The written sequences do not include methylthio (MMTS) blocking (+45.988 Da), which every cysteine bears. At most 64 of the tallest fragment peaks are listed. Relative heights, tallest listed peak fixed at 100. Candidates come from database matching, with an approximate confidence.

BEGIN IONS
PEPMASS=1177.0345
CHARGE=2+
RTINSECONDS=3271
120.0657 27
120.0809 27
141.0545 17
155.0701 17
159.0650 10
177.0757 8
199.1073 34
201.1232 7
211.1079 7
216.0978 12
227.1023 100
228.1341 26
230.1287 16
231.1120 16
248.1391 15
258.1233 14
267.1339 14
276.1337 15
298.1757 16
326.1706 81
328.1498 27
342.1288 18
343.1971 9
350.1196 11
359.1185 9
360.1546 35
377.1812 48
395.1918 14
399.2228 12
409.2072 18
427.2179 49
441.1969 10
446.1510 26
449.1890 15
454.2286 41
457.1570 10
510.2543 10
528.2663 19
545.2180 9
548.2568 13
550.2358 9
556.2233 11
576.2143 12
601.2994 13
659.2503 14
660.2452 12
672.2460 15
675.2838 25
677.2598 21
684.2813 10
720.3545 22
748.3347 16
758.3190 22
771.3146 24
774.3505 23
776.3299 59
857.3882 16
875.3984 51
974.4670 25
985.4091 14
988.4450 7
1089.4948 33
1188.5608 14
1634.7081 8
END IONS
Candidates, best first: {"TPEVTCVVVDVSQDDPEVQFT": "99%"}
Mods: only the fixed ones
Formula: C100H157N23O38S2
Calculated monoisotopic mass: 2352.0501 Da
Precursor error: +1.8 ppm
Explained intensity: 76%
Bonds covered: 14 of 20
Observed mass: 2352.054 Da
Specificity: one end was not made by the enzyme
Order not shown by the fragments: T1-P2, S12-D15, P16-V18
Matched peaks:
ion	m/z
y1	120.0657
F immonium	120.0809
b2	199.1073
int VT	201.1232
int SQ	216.0978
int PE	227.1023
int VQ	228.1341
int QF-28	248.1391
y2	267.1339
int QF	276.1337
int PEV	326.1706
b3	328.1498
int DPE	342.1288
int VTC	350.1196
int QDD	359.1185
y3-18	377.1812
y3	395.1918
a4	399.2228
b4-18	409.2072
b4	427.2179
int DPEV	441.1969
int SQDD	446.1510
int VTCV	449.1890
int PEVQ	454.2286
int DDPE	457.1570
b5-18	510.2543
b5	528.2663
int PEVTC	576.2143
int PEVQF	601.2994
b6-18	659.2503
int PEVTCV	675.2838
b6	677.2598
y6	720.3545
a7	748.3347
b7-18	758.3190
b7	776.3299
b8-18	857.3882
b8	875.3984
b9	974.4670
b10	1089.4948
b11	1188.5608

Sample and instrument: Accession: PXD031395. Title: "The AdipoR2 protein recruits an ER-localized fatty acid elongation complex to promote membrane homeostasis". Species listed for the study: Caenorhabditis elegans and Homo sapiens. Recorded for this sample: strain: HEK293; material: cells; genotype: HA::AdipoR2 stable expression; extract: anti-HA immunoprecipitate; method: Q Exactive HF, HCD. Digested with trypsin. The peptide ions were fragmented by HCD.